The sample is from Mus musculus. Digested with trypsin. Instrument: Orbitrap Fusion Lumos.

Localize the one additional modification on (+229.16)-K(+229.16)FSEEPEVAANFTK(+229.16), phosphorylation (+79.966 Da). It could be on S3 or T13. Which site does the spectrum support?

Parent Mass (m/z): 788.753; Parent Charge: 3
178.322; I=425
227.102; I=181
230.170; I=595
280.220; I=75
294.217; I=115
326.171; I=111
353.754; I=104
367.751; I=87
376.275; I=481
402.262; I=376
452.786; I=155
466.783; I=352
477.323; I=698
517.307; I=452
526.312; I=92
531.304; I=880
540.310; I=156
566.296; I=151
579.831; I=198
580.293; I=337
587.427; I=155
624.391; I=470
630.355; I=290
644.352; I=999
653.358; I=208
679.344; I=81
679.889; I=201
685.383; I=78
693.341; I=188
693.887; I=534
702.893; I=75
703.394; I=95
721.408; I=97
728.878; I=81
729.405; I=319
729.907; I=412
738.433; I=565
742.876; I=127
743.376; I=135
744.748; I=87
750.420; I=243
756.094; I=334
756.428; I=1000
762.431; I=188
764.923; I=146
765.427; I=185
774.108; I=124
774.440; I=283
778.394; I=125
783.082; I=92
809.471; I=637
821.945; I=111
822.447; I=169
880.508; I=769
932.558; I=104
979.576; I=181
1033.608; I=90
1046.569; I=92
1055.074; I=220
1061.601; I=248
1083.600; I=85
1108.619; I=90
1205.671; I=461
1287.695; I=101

A fit to y2 at 477.323, y5 at 809.471 and y6 at 880.508 is obtained with S3 and not with T13. The position is S3, as in (+229.16)-K(+229.16)FS(+79.97)EEPEVAANFTK(+229.16).

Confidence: high, 99%
Ions assigned:
y1 376.275
y2 477.323
y3 624.391
y4 738.433
y5 809.471
y6 880.508
y7 979.576
y8 1108.619
y9 1205.671
b1 587.427
b1 2+ 294.217
b2 2+ 367.751
b5 2+ 580.293
b7 2+ 693.341
b8 2+ 742.876
b9 2+ 778.394
y4-NH3 721.408
b3-H3PO4 2+ 402.262
b4-H3PO4 932.558
b4-H3PO4 2+ 466.783
b5-H3PO4 1061.601
b5-H3PO4 2+ 531.304
b6-H3PO4 2+ 579.831
b7-H3PO4 1287.695
b7-H3PO4 2+ 644.352
b8-H3PO4 2+ 693.887
b9-H3PO4 2+ 729.405
b10-H3PO4 2+ 764.923
b11-H3PO4 2+ 821.945
precursor-H3PO4 3+ 756.094
precursor-NH3 3+ 783.082
int(EP) 227.102
int(PEV) 326.171
whole tag 230.170
b9-H3PO4 2+ M+1 729.907
b8 2+ M+1 743.376
b10-H3PO4 2+ M+1 765.427
b11-H3PO4 2+ M+1 822.447